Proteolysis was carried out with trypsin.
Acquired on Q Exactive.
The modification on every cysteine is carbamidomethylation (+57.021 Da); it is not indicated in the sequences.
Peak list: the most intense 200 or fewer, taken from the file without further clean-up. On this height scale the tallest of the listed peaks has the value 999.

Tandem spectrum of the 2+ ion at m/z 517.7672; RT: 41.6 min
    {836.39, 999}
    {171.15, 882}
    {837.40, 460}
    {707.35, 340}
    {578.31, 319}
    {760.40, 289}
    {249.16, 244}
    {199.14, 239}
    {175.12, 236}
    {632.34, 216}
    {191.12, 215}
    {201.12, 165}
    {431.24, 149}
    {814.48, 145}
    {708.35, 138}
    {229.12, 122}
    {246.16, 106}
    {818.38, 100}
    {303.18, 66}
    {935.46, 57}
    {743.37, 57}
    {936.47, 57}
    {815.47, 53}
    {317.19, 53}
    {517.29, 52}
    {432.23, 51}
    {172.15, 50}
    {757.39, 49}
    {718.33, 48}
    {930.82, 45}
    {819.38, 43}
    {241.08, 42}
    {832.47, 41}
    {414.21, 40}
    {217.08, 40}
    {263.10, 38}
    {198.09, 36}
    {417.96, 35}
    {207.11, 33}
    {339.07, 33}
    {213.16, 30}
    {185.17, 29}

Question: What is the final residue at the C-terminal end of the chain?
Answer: Arginine (R)

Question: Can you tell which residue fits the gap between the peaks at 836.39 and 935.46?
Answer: The gap equals 99.07 and corresponds to valine (V), which has a residue mass of 99.07.

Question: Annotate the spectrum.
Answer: a(2) = 171.15; a(2) M+1 = 172.15; y(1) = 175.12; b(2) = 199.14; int(VE-CO) = 201.12; int(VE) = 229.12; y(2) = 246.16; y(3) = 317.19; y(4)-NH3 = 414.21; y(4) = 431.24; y(5) = 578.31; y(6) = 707.35; y(6) M+1 = 708.35; b(6) = 718.33; y(7)-H2O = 818.38; y(7)-H2O M+1 = 819.38; y(7) = 836.39; y(7) M+1 = 837.40; y(8) = 935.46; y(8) M+1 = 936.47

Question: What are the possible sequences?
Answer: VVEEFNAAR - firm, 99%

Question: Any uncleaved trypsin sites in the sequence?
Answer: Missed cleavages: none.

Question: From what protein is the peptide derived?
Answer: Probable glactonolatone dehydrogenase (THAPSDRAFT_268544, B8BYV8, Thalassiosira pseudonana), residues 589 to 597.